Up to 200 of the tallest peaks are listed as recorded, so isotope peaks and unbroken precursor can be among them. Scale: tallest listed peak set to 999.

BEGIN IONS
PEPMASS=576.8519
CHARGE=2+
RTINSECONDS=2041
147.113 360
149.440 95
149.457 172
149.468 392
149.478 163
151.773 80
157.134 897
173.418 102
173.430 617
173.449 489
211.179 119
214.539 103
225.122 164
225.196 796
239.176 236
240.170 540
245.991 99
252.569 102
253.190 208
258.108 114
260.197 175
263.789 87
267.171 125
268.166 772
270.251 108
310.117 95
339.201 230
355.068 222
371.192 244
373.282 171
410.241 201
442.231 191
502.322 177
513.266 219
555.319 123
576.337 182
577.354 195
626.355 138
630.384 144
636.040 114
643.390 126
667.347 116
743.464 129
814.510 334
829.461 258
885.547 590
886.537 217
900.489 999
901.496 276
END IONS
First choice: (+26)-LQAALQELIK (85%)
Mods: an acetaldehyde adduct on the N-terminus
Calculated mass: 1151.6914 Da
Precursor error: -1.9 ppm
Intensity explained: 33%
Bond coverage: 8 of 9
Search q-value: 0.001
Protein: Transcriptional regulator, RpiR family (CD630_20480, Q188B6)
Protein's organism: Clostridioides difficile
Peak labels:
147.113: y1+
260.197: y2+
373.282: y3+
502.322: y4+
630.384: y5+
743.464: y6+
814.510: y7+
885.547: y8+
268.166: b2+
339.201: b3+
410.241: b4+
240.170: a2+
371.192: LQE internal
442.231: ALQE internal

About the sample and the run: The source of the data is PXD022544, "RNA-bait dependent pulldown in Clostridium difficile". The sample material stems from Clostridioides difficile 630. RNA-binding proteins of Clostridium difficile strain 630 were captured from cell lysate with biotinylated bait RNAs on streptavidin beads and identified by mass spectrometry. Peptides were produced with trypsin as the protease. MS/MS on Orbitrap Fusion, fragmentation by HCD.